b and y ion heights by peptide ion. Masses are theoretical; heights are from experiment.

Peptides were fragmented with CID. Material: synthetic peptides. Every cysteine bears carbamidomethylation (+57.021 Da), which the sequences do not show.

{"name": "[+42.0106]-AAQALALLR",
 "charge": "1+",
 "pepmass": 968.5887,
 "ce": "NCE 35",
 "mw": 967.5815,
 "ions": [[313.151, 21, "b3"], [384.188, 100, "b4"], [401.287, 3, "y3"], [472.324, 3, "y4"], [497.272, 78, "b5"], [568.309, 71, "b6"], [585.408, 3, "y5"], [656.445, 5, "y6"], [681.393, 10, "b7"], [784.504, 3, "y7"], [794.477, 1, "b8"], [855.541, 3, "y8"]]}

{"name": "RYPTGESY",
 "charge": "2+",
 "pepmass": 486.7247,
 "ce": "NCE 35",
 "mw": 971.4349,
 "ions": [[182.081, 53, "y1"], [269.113, 70, "y2"], [320.172, 80, "b2"], [352.672, 3, "b6++"], [396.188, 33, "b7++"], [398.156, 1, "y3"], [455.177, 9, "y4"], [518.272, 14, "b4"], [575.294, 7, "b5"], [653.278, 94, "y6"], [704.336, 100, "b6"], [791.368, 91, "b7"]]}

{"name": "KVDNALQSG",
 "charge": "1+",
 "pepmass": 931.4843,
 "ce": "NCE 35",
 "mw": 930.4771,
 "ions": [[291.130, 2, "y3"], [343.198, 5, "b3"], [457.241, 6, "b4"], [528.278, 19, "b5"], [589.294, 5, "y6"], [641.362, 86, "b6"], [704.321, 2, "y7"], [769.420, 100, "b7"], [803.389, 11, "y8"], [856.452, 78, "b8"]]}

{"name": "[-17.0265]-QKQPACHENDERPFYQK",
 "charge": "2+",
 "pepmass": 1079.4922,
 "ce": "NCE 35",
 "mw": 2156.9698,
 "ions": [[368.193, 1, "b3"], [438.235, 3, "y3"], [536.283, 3, "b5"], [585.303, 2, "y4"], [682.356, 18, "y5"], [696.313, 6, "b6"], [731.839, 1, "y11++"], [738.818, 1, "b12++"], [811.854, 5, "y12++"], [833.372, 12, "b7"], [838.457, 21, "y6"], [847.373, 3, "y13++"], [860.878, 4, "b14++"], [895.899, 85, "y14++"], [942.410, 22, "b15++"], [962.415, 19, "b8"], [967.500, 100, "y7"], [1006.439, 55, "b16++"], [1191.485, 80, "b10"], [1196.569, 14, "y9"], [1320.527, 11, "b11"], [1325.612, 12, "y10"], [1462.671, 16, "y11"], [1476.628, 17, "b12"], [1622.702, 5, "y12"], [1693.739, 1, "y13"], [1720.750, 2, "b14"], [1790.792, 3, "y14"]]}

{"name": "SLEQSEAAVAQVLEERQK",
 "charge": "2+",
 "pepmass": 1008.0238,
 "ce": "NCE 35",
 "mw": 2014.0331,
 "ions": [[431.272, 17, "y3"], [458.225, 5, "b4"], [545.257, 5, "b5"], [550.807, 2, "y9++"], [560.315, 31, "y4"], [600.341, 5, "y10++"], [671.378, 9, "y12++"], [674.299, 8, "b6"], [689.358, 30, "y5"], [735.899, 2, "y13++"], [745.336, 5, "b7"], [779.415, 18, "y14++"], [802.442, 46, "y6"], [816.373, 15, "b8"], [843.444, 26, "y15++"], [870.942, 2, "b16++"], [901.510, 35, "y7"], [907.966, 33, "y16++"], [915.442, 15, "b9"], [934.971, 2, "b17++"], [964.508, 4, "y17++"], [986.479, 11, "b10"], [1029.569, 30, "y8"], [1100.606, 100, "y9"], [1114.537, 4, "b11"], [1199.674, 46, "y10"], [1213.606, 13, "b12"], [1270.711, 42, "y11"], [1326.690, 4, "b13"], [1341.749, 35, "y12"], [1455.733, 4, "b14"], [1470.791, 12, "y13"], [1557.823, 8, "y14"], [1584.775, 2, "b15"], [1740.876, 3, "b16"]]}

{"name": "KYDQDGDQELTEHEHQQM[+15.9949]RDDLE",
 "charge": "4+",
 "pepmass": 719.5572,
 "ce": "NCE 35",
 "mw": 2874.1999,
 "ions": [[261.145, 1, "y2"], [292.166, 3, "b2"], [407.193, 8, "b3"], [411.667, 4, "b7++"], [475.696, 2, "b8++"], [485.209, 2, "y11+++"], [525.730, 5, "y8++"], [528.223, 1, "y12+++"], [535.251, 3, "b4"], [540.217, 9, "b9++"], [561.906, 3, "y13+++"], [594.259, 5, "y9++"], [596.759, 3, "b10++"], [599.600, 21, "y14+++"], [609.259, 4, "b15+++"], [642.615, 4, "y15+++"], [647.299, 8, "y5"], [650.278, 21, "b5"], [651.945, 11, "b16+++"], [658.780, 13, "y10++"], [685.301, 8, "y16+++"], [694.631, 15, "b17+++"], [707.299, 3, "b6"], [727.310, 8, "y11++"], [742.650, 14, "y18+++"], [743.643, 3, "b18+++"], [780.334, 2, "b13++"], [780.993, 7, "y19+++"], [791.831, 10, "y12++"], [794.335, 4, "y6"], [795.677, 3, "b19+++"], [822.326, 25, "b7"], [823.679, 13, "y20+++"], [834.019, 16, "b20+++"], [842.355, 100, "y13++"], [844.855, 5, "b14++"], [862.021, 21, "y21+++"], [898.897, 68, "y14++"], [913.385, 26, "b15++"], [916.376, 48, "y22+++"], [922.393, 8, "y7"], [950.385, 12, "b8"], [963.418, 34, "y15++"], [977.414, 3, "b16++"], [1027.448, 4, "y16++"], [1041.443, 1, "b17++"], [1050.452, 3, "y8"], [1079.428, 22, "b9"], [1084.961, 2, "y17++"], [1113.472, 8, "y18++"], [1114.961, 3, "b18++"], [1170.985, 7, "y19++"], [1187.511, 2, "y9"], [1192.512, 2, "b10"], [1292.528, 1, "y21++"]]}

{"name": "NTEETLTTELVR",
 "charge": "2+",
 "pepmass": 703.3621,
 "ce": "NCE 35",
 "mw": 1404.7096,
 "ions": [[216.098, 9, "b2"], [274.187, 14, "y2"], [345.140, 8, "b3"], [359.708, 2, "y6++"], [387.271, 20, "y3"], [416.250, 2, "y7++"], [466.774, 1, "y8++"], [474.183, 16, "b4"], [516.314, 31, "y4"], [531.295, 3, "y9++"], [575.231, 17, "b5"], [595.817, 9, "y10++"], [617.362, 52, "y5"], [646.341, 18, "y11++"], [688.315, 40, "b6"], [718.409, 100, "y6"], [789.362, 17, "b7"], [831.493, 40, "y7"], [890.410, 8, "b8"], [932.541, 53, "y8"], [1019.453, 12, "b9"], [1061.584, 44, "y9"], [1132.537, 14, "b10"], [1190.626, 34, "y10"], [1231.605, 21, "b11"]]}

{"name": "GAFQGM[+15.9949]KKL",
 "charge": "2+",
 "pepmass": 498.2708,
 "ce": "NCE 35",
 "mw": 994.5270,
 "ions": [[260.197, 27, "y2"], [276.134, 81, "b3"], [360.707, 12, "y6++"], [368.676, 71, "b7++"], [388.292, 13, "y3"], [404.193, 17, "b4"], [432.723, 92, "b8++"], [434.241, 100, "y7++"], [461.214, 69, "b5"], [469.760, 17, "y8++"], [535.327, 8, "y4"], [592.349, 79, "y5"], [608.250, 21, "b6"], [720.407, 27, "y6"], [736.345, 37, "b7"], [864.440, 10, "b8"], [867.476, 15, "y7"]]}